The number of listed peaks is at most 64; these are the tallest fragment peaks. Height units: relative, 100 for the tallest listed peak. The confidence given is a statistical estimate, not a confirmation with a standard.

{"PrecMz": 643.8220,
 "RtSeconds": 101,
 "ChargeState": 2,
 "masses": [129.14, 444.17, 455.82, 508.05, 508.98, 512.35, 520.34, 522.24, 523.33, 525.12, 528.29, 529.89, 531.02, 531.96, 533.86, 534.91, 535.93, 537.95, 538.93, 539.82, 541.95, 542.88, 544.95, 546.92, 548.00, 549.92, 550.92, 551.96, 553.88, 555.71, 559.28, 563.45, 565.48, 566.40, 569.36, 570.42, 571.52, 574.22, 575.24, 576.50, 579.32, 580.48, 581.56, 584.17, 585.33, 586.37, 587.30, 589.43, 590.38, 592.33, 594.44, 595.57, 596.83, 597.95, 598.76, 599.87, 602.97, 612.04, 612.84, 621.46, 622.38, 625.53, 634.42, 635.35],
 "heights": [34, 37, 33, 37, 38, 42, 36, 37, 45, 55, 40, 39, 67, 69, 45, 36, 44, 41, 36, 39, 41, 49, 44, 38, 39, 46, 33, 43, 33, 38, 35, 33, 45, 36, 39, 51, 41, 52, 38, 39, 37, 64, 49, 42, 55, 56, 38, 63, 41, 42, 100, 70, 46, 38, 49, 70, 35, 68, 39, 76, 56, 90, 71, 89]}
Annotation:
mz,ion
444.17,y4
129.14,a2 or y1-18
Top candidate: VGSKCCKHPEAK (prob. 0.98)
Chemical formula: C53H91N17O16S2 | Monoisotopic mass: 1285.6271 Da | Precursor error: +1.8 ppm | Explained intensity: 2% | Taxon: Homo sapiens | Measured neutral mass: 1285.629 Da | Order taken from the database: V1-H8, P9-K12

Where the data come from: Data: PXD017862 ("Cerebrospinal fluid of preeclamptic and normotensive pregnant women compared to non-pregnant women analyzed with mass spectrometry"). The sample was prepared from Homo sapiens. Experimental condition: material: cerebrospinal fluid; clinical group: non-pregnant. Protease: trypsin. Spectra from Orbitrap Fusion Lumos, fragmentation method HCD. Fragment m/z values are accurate only to about 0.5.